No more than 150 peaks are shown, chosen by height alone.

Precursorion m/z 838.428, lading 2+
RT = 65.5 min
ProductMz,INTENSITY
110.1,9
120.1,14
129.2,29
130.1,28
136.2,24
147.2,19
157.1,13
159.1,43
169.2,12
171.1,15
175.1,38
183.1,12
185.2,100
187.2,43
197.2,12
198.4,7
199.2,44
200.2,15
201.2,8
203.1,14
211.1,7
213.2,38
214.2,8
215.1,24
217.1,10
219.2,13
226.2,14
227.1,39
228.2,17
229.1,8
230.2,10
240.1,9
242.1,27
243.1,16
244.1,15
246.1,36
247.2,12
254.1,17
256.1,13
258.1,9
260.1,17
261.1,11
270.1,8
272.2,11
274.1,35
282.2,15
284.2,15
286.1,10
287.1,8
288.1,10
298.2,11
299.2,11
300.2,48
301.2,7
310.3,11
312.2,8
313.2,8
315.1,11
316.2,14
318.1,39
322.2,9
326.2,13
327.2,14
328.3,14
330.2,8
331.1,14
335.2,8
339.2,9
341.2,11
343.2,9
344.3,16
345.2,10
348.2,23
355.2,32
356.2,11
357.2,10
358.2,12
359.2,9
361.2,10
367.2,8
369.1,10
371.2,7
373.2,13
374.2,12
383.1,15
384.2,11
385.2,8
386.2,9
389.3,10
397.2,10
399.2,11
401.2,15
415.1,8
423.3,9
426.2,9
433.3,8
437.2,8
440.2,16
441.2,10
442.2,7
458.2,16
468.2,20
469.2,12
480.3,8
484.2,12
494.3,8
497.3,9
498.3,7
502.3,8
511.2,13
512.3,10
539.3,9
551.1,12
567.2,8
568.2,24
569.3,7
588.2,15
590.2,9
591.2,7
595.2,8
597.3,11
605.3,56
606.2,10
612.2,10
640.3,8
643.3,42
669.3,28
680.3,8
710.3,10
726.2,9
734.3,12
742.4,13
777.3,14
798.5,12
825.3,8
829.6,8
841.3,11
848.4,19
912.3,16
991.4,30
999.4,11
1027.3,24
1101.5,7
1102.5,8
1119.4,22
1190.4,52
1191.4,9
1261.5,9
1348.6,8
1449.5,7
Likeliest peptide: LLTSAAQE[Methyl]NEPFWR
Confidence: 0.90
Could also be: none
Chemical formula: C76H114N20O23
Calculated monoisotopic mass: 1674.8366 Da
Explained intensity: 25%
Order not fixed by the main ion series: P11-F12
Explained peaks: 120.1 imm(F), 157.1 y1-H2O, 159.1 imm(W), 175.1 y1, 199.2 a2, 227.1 b2, 300.2 a3, 343.2 y2-H2O, 361.2 y2, 397.2 b4-H2O, 415.1 b4, 458.2 a5, 468.2 b5-H2O, 539.3 b6-H2O, 605.3 y4, 606.2 y4+i, 734.3 y5, 829.6 precursor-H2O^2, 848.4 y6, 991.4 y7, 1101.5 y8-H2O, 1102.5 y8-NH3, 1119.4 y8, 1190.4 y9, 1191.4 y9+i, 1261.5 y10, 1348.6 y11, 1449.5 y12

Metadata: Sample species: Salmonella phage SPN3US. Sample details: material: cells; medium: M9CA medium with glucose. The proteins underwent trypsin digestion. The spectra were recorded on Orbitrap Fusion Lumos. MS2 resolution: low (0.5 m/z tolerance).